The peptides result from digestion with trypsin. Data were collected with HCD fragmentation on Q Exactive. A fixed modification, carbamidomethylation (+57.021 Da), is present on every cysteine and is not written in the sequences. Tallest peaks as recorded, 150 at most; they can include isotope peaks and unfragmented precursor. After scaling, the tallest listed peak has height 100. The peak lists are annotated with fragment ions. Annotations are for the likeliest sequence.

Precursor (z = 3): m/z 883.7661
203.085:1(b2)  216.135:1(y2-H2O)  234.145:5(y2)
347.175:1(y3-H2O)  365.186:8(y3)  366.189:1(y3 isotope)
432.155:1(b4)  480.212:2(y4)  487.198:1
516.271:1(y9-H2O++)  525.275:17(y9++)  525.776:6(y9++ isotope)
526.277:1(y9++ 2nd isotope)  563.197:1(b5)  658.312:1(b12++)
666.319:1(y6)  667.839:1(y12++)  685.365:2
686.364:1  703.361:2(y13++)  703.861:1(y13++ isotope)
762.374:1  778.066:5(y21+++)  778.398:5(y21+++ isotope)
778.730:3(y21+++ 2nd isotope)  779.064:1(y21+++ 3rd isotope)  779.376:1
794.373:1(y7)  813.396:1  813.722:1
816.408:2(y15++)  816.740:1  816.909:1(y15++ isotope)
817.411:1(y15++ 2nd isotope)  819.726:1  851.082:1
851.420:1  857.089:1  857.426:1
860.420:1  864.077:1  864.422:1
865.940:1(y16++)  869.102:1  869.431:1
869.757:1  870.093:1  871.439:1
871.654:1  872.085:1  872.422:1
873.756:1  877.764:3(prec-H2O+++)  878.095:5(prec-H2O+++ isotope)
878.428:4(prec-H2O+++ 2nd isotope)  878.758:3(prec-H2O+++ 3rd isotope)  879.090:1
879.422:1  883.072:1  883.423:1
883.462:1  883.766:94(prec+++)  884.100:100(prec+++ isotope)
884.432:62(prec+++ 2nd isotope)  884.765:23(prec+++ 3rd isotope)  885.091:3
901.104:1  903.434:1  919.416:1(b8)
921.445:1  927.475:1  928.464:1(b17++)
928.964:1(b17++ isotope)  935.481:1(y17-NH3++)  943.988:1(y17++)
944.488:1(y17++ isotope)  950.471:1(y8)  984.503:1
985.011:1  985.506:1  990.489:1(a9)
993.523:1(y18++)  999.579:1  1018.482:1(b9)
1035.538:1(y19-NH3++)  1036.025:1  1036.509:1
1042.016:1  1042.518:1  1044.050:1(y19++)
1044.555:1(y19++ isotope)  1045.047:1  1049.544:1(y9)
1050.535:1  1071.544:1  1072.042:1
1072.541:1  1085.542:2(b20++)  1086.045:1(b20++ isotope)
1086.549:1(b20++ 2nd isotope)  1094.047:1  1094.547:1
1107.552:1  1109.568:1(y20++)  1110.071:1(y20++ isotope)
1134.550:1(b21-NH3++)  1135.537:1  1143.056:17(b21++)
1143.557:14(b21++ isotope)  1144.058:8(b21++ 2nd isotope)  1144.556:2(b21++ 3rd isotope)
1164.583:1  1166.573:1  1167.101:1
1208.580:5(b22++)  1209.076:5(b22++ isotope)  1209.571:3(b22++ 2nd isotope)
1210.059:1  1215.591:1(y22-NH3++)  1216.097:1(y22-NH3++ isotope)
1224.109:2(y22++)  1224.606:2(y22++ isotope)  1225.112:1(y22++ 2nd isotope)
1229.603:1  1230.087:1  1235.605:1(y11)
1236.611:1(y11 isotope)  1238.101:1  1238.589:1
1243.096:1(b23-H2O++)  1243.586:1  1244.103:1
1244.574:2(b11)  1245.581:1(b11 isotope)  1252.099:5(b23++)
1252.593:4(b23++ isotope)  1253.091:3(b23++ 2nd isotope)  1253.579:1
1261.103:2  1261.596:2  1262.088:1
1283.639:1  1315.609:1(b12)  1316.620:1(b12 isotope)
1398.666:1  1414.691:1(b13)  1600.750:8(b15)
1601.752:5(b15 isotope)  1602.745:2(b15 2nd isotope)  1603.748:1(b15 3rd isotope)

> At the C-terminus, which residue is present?
K, lysine.

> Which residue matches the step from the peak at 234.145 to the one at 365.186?
Here the gap is 131.041, a match for methionine (M) with its residue mass of 131.040.

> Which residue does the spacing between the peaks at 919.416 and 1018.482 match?
Difference 99.066, in line with valine (V) (residue mass 99.068).

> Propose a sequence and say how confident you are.
- AMDNMTVRVPEAVADVRQSVDMSK (99%)